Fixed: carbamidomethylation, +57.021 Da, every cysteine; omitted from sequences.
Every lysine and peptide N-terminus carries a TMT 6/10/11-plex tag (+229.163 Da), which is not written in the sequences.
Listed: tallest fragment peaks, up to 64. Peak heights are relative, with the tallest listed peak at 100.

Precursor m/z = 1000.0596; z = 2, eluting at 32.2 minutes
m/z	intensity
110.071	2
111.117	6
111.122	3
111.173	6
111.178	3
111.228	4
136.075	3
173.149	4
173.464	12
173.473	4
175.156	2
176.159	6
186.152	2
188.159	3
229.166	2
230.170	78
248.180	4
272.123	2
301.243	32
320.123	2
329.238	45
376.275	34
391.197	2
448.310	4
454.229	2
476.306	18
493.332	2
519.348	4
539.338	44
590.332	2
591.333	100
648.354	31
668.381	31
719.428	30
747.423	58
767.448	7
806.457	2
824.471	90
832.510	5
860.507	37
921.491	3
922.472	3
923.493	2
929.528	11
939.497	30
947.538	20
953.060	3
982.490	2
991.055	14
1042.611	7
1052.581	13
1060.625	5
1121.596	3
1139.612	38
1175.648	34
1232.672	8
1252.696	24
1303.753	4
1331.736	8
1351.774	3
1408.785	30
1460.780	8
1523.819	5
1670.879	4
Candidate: VFDGVISIDGVEYK (firm)
Theoretical neutral mass: 1998.1079 Da
Mass error: -1.6 ppm
Matched intensity: 91%
Backbone bonds with an ion: 13 of 13
Protein match: 2-isopropylmalate synthase (CTHT_0012270, G0S142)
Precursor neutral mass: 1998.105 Da
Order not shown by the fragments: none
Ions assigned:
376.275 → y1 +K
539.338 → y2 +Y
668.381 → y3 +E
767.448 → y4 +V
824.471 → y5 +G
939.497 → y6 +D
1052.581 → y7 +I
1139.612 → y8 +S
1252.696 → y9 +I
1351.774 → y10 +V
1408.785 → y11 +G
1523.819 → y12 +D
1670.879 → y13 +F
329.238 → b1 +V
476.306 → b2 +F
591.333 → b3 +D
648.354 → b4 +G
747.423 → b5 +V
860.507 → b6 +I
947.538 → b7 +S
1060.625 → b8 +I
1175.648 → b9 +D
1232.672 → b10 +G
1331.736 → b11 +V
1460.780 → b12 +E
806.457 → y5-H2O
921.491 → y6-H2O
922.472 → y6-NH3
1121.596 → y8-H2O
929.528 → b7-H2O
1042.611 → b8-H2O
301.243 → a1
448.310 → a2
719.428 → a5
832.510 → a6
991.055 → prec-H2O^2
272.123 → int(DGV)
320.123 → int(FDG)
136.075 → imm(Y)
230.170 → intact tag

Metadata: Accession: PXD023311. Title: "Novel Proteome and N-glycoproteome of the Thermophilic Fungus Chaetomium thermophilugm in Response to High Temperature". Organism: Thermochaetoides thermophila. Recorded for this sample: strain: CGMCC 3.17990; material: mycelium; medium: CCM medium; time: 3 days growth; temperature: 30, 50 and 55 °C mixed in one TMT set; fraction: 1. Digested with trypsin. The peptide ions were fragmented by HCD; the mass spectrometer was Q Exactive Plus.